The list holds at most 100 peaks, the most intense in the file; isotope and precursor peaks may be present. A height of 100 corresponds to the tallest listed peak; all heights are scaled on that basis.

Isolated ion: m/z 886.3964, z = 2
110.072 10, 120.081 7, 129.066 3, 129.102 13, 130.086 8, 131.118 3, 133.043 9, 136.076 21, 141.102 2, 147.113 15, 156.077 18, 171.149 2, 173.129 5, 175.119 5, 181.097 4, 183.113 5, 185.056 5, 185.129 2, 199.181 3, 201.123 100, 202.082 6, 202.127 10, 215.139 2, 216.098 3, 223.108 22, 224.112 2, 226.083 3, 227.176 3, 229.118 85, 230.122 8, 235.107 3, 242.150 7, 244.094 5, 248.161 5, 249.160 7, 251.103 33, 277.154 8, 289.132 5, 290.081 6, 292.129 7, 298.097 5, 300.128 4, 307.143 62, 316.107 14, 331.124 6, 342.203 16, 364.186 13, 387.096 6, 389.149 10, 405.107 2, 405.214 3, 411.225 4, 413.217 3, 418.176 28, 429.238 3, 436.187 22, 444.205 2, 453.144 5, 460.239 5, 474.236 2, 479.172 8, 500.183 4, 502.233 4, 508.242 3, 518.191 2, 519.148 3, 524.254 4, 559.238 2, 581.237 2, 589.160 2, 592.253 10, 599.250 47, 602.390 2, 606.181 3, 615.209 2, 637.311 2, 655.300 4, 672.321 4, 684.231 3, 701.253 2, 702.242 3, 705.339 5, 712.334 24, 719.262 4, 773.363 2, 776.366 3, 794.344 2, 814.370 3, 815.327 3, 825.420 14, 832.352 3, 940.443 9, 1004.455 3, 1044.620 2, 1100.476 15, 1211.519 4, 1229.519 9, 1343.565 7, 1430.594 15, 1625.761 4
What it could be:
* DLLSNEC[Carbamidomethyl]DLLYEC[Carbamidomethyl]K (confidence 0.99)
PTMs: carbamidomethylation on C7 and carbamidomethylation on C13
Formula: C74H118N18O28S2
Calculated mass: 1770.7804 Da
Mass error: -1.2 ppm
Measured neutral mass: 1770.778 Da
Matched peaks: 129.102 y1-H2O | 130.086 y1-NH3 | 133.043 imm C(cam) | 136.076 imm Y | 147.113 y1 | 199.181 internal-LL-CO | 201.123 a2 | 202.082 internal-SN | 202.127 a2 isotope | 216.098 internal-NE-CO | 226.083 internal-NE-H2O | 227.176 internal-LL | 229.118 b2 | 230.122 b2 isotope | 244.094 internal-NE | 249.160 internal-LY-CO | 277.154 internal-LY | 289.132 y2-H2O | 290.081 internal-EC[Carbamidomethyl] | 307.143 y2 | 331.124 internal-SNE | 342.203 b3 | 387.096 internal-EC[Carbamidomethyl]D-H2O | 389.149 internal-C[Carbamidomethyl]DL | 405.107 internal-EC[Carbamidomethyl]D | 411.225 b4-H2O | 418.176 y3-H2O | 429.238 b4 | 436.187 y3 | 453.144 internal-YEC[Carbamidomethyl] | 502.233 internal-C[Carbamidomethyl]DLL | 518.191 internal-EC[Carbamidomethyl]DL | 519.148 internal-NEC[Carbamidomethyl]D | 581.237 y4-H2O | 599.250 y4 | 655.300 b6-NH3 | 672.321 b6 | 712.334 y5 | 815.327 b7-NH3 | 825.420 y6 | 832.352 b7 | 940.443 y7 | 1100.476 y8 | 1211.519 y9-H2O | 1229.519 y9 | 1343.565 y10 | 1430.594 y11

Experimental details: The study's record names Spodoptera frugiperda and Trichoplusia ni. Conditions of this sample: strain: Sf21; material: cells; extract: tryptic peptides, high pH reversed-phase prefractionated; method: MaxQuant Andromeda peak list, HCD FTMS. The sample was digested using trypsin. Multiply charged fragments may be listed at their singly charged m/z, since the data were charge-deconvoluted.